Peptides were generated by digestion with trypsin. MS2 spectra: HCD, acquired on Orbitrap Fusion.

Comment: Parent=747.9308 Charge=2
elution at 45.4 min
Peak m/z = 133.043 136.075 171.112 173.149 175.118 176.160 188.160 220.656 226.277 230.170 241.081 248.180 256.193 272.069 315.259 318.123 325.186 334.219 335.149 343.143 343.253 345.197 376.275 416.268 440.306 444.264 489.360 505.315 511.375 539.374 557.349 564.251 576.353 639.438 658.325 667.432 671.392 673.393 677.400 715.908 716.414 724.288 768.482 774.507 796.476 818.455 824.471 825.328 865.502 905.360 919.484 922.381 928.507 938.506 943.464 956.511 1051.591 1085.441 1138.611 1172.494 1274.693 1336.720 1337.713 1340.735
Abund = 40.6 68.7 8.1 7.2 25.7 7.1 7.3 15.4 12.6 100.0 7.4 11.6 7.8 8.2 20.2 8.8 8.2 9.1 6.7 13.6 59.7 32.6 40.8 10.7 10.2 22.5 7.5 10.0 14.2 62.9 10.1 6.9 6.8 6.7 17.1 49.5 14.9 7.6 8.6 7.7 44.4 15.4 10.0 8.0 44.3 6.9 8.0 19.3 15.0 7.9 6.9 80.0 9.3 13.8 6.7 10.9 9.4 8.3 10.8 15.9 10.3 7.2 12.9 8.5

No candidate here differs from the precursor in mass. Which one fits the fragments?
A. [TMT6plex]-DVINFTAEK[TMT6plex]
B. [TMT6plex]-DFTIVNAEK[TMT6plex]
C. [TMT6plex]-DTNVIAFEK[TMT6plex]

Option: A; peptide: [TMT6plex]-DVINFTAEK[TMT6plex]. Looking at matched b and y ions, we get 12 for A, 4 for B and 3 for C.

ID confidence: 0.99
Matched peaks:
* 230.17 = cleaved tag
* 345.20 = b1
* 376.28 = y1
* 416.27 = a2
* 444.26 = b2
* 505.32 = y2
* 557.35 = b3
* 576.35 = y3
* 671.39 = b4
* 677.40 = y4
* 818.46 = b5
* 824.47 = y5
* 938.51 = y6
* 1051.59 = y7